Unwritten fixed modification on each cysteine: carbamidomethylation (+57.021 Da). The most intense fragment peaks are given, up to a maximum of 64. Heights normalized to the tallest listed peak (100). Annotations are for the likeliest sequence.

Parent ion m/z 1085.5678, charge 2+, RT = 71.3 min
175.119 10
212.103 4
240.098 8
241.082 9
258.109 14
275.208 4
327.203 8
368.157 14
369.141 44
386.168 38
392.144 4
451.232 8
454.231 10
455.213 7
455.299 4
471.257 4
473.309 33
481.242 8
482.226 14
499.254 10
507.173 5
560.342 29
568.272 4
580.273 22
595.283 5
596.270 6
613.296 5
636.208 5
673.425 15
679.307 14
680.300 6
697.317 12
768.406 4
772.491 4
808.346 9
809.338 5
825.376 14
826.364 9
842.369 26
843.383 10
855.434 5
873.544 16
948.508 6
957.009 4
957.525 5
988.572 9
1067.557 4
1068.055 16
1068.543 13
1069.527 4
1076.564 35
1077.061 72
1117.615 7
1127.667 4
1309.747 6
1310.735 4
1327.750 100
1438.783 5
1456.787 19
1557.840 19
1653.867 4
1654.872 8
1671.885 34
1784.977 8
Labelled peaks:
y2 +KK 275.208
y4 +PT 473.309
y5 +S 560.342
y6 +L 673.425
y7 +V 772.491
y8 +T 873.544
y9 +D 988.572
y10 +E 1117.615
y12 +PL 1327.750
y13 +E 1456.787
y14 +T 1557.840
y15 +N 1671.885
y16 +I 1784.977
y17^2+ +Q 957.009
b2 +QE 258.109
b3 +Q 386.168
b4 +I 499.254
b5 +N 613.296
b7 +TE 843.383
y4-18 455.299
y12-18 1309.747
y12-17 1310.735
y13-18 1438.783
y15-18 1653.867
y15-17 1654.872
y17-17^2+ 948.508
b2-18 240.098
b2-17 241.082
b3-18 368.157
b3-17 369.141
b4-18 481.242
b4-17 482.226
b5-18 595.283
b5-17 596.270
b6-17 697.317
b7-18 825.376
b7-17 826.364
a4 471.257
prec-18^2+ 1076.564
prec-17^2+ 1077.061
PTK internal 327.203
PLED internal 455.213
Best hit: QEQINTEPLEDTVLSPTKK
Match confidence: 0.99
Molecular formula: C93H156N24O35; Calculated mass: 2169.1165 Da; Explained intensity: 79%; Backbone bonds with an ion: 14 of 18; From protein: DNA-directed RNA polymerase I subunit RPA34 (POLR1G, O15446); Species: Homo sapiens; Order taken from the database: Q1-E2, P8-L9, P16-T17

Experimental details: Sample source (organism): Homo sapiens. Conditions of this sample: treatment: SP1 motif DNA; method: label-free; digestion: trypsin and LysC. Enzymatic digestion was performed using trypsin. The data were collected using HCD fragmentation.